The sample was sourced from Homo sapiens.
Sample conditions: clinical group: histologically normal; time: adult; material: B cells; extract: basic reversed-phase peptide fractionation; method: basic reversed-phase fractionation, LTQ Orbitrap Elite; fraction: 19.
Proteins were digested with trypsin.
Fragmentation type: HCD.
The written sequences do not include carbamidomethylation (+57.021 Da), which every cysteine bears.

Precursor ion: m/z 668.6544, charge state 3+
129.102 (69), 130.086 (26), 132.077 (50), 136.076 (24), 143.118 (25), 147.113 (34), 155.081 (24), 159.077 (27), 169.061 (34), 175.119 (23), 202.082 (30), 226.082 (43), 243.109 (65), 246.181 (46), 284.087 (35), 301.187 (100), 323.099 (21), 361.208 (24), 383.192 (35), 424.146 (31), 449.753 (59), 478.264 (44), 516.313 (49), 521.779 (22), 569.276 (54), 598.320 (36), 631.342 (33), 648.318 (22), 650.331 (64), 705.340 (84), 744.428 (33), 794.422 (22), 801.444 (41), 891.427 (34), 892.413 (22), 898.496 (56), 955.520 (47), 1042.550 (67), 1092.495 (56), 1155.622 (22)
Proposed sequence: EGN[Deamidated]GTSNSTLSGPGLDSKPGK
Estimated confidence: probable
Elemental formula: C81H134N24O35
Calculated mass: 2002.9443 Da
Mass error: -1.5 ppm
Bond coverage: 9 of 20
Organism: Homo sapiens
Measured neutral mass: 2002.941 Da
Residues the ladder does not order: E1-L10, S17-K18, P19-G20
Peak assignments:
129.102  y1-18
130.086  y1-17
147.113  y1
155.081  internal GP
159.077  a2
169.061  b2-18
202.082  internal SN
284.087  b3-18
301.187  y3
383.192  internal PGLD
449.753  y9^2
478.264  y10^2
516.313  y5
521.779  y11^2
598.320  internal PGLDSK
631.342  y6
744.428  y7
801.444  y8
898.496  y9
955.520  y10
1042.550  y11